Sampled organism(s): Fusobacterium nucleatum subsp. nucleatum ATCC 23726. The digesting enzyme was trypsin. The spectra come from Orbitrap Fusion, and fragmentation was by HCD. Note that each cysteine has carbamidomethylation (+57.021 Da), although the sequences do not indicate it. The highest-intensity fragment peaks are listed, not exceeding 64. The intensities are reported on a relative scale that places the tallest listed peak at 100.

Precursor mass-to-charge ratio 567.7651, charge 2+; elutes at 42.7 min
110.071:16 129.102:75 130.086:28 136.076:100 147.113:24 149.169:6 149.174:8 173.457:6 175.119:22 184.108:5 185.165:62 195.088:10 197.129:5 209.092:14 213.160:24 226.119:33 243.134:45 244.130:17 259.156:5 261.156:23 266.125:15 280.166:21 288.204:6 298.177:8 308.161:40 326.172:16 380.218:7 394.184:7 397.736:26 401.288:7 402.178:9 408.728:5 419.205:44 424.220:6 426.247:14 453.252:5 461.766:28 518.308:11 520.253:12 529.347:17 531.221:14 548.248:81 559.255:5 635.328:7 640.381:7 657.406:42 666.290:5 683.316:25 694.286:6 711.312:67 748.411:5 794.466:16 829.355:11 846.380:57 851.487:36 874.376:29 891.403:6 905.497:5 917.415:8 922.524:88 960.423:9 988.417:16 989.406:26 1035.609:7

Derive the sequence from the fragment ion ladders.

From precursor m/z 567.7651 and charge 2+, the neutral mass comes to 1133.516 Da.

Reading from the C-terminal end, the y series starts at water plus a proton (19.018):
y1 147.113: +128.095 = K
y2 261.156: +114.043 = N
y3 424.220: +163.064 = Y
Beyond the last y ion, up to the whole peptide (MH+): 710.30 = residues left unassigned

b series, N-terminal end first, starting from the mass of a proton (1.007):
b 419.205: +418.198 = residues left unassigned
b 548.248: +129.043 = E
b 711.312: +163.064 = Y
b 874.376: +163.064 = Y
b 988.417: +114.041 = N
Delta (MH+ - H2O - last b): 128.10 = K

Putting the steps together: [418.198]EYYNK. This is not a full sequence.

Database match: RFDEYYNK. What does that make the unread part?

418.198: RFD, 418.196 by calculation
Whole peptide: calculated 1133.514 Da, measured 1133.516.

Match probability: 99%
Identified fragments: 147.11 y1; 261.16 y2; 424.22 y3; 419.21 b3; 548.25 b4; 711.31 b5; 874.38 b6; 988.42 b7; 129.10 y1-H2O; 130.09 y1-NH3; 244.13 y2-NH3; 402.18 b3-NH3; 531.22 b4-NH3; 694.29 b5-NH3; 520.25 a4; 683.32 a5; 846.38 a6; 960.42 a7; 559.26 precursor-NH3^2; 136.08 imm Y
Further peaks fit a co-eluting peptide: VIAGHQQLLR, charge 2, m/z 567.84; its peaks: 175.12 y1; 213.16 b2; 288.20 y2; 401.29 y3; 529.35 y4; 657.41 y5; 794.47 y6; 851.49 y7; 922.52 y8; 1035.61 y9